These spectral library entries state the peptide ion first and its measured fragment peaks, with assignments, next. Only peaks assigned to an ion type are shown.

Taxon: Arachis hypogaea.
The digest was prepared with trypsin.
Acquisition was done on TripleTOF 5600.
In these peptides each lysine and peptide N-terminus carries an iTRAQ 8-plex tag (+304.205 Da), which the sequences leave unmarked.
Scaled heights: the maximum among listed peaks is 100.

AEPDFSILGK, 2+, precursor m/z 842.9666
* 376.251 -> 65 = b1,
* 447.190 -> 16 = int(PDFS),
* 451.326 -> 58 = y1,
* 477.304 -> 37 = a2,
* 505.297 -> 100 = b2,
* 508.332 -> 42 = y2,
* 717.386 -> 41 = b4,
* 833.972 -> 31 = parent-H2O^2,
* 1064.541 -> 17 = b7,
* 1177.642 -> 16 = b8,
* 1309.720 -> 21 = y9
Chance of being right: 98%

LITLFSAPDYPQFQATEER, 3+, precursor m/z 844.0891
* 136.076 -> 40 = Y immonium,
* 175.121 -> 42 = y1,
* 305.213 -> 39 = cleaved tag,
* 418.298 -> 42 = b1,
* 531.374 -> 73 = b2,
* 553.265 -> 38 = y9^2,
* 605.286 -> 55 = y5,
* 614.409 -> 37 = b3-H2O,
* 632.426 -> 42 = b3,
* 733.348 -> 61 = y6,
* 745.505 -> 97 = b4,
* 880.425 -> 100 = y7,
* 892.577 -> 60 = b5,
* 1032.660 -> 57 = b7-H2O,
* 1050.631 -> 45 = b7,
* 1105.511 -> 98 = y9,
* 1268.584 -> 57 = y10,
* 1480.660 -> 61 = y12
Chance of being right: 99%